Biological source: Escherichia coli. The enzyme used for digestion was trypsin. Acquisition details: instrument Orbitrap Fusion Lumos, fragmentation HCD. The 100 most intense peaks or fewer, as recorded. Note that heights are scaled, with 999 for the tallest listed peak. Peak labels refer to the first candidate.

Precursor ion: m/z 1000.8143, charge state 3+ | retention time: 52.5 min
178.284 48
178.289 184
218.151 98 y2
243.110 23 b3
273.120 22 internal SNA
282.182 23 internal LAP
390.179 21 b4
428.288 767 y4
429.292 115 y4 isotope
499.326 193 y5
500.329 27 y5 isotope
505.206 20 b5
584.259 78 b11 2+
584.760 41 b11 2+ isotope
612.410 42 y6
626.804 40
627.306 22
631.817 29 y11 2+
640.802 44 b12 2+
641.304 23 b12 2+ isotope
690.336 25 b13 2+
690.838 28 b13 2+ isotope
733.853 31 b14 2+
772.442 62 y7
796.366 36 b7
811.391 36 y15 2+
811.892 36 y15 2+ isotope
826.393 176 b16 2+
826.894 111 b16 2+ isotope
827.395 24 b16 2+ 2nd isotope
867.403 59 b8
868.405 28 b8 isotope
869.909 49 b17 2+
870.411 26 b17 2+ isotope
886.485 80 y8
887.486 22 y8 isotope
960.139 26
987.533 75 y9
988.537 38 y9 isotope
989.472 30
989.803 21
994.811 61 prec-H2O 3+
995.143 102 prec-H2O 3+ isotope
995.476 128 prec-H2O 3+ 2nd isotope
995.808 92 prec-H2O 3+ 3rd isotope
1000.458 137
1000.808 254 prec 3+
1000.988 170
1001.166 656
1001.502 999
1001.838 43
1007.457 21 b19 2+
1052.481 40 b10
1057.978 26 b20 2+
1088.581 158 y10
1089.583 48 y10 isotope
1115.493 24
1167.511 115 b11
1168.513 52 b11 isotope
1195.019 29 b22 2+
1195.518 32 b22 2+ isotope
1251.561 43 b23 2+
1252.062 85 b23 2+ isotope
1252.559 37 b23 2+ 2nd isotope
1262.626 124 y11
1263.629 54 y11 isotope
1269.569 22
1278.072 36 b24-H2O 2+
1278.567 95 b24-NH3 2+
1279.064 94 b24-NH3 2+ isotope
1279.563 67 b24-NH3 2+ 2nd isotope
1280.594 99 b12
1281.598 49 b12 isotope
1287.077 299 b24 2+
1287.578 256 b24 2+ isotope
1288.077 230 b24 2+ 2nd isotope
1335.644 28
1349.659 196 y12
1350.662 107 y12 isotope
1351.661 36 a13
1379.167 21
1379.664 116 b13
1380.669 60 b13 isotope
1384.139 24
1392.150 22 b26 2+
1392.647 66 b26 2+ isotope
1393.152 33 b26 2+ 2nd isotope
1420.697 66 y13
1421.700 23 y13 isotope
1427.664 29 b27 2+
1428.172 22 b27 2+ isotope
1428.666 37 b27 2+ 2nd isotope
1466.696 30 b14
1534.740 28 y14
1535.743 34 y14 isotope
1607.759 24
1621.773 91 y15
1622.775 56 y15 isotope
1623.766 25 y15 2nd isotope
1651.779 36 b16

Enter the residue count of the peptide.
Residues: 28.

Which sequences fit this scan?
#1 GANFDKYAGQDIVSNASC[Propionamide]TTNC[Carbamidomethyl]LAPLAK | 90%

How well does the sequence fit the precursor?
The theoretical value, m/z 1000.8112, yields a relative error of +3.1 ppm.

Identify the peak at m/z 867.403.
m/z: 867.403 | Ion: b8 | Description: the first 8 residues (GANFDKYA), charge 1+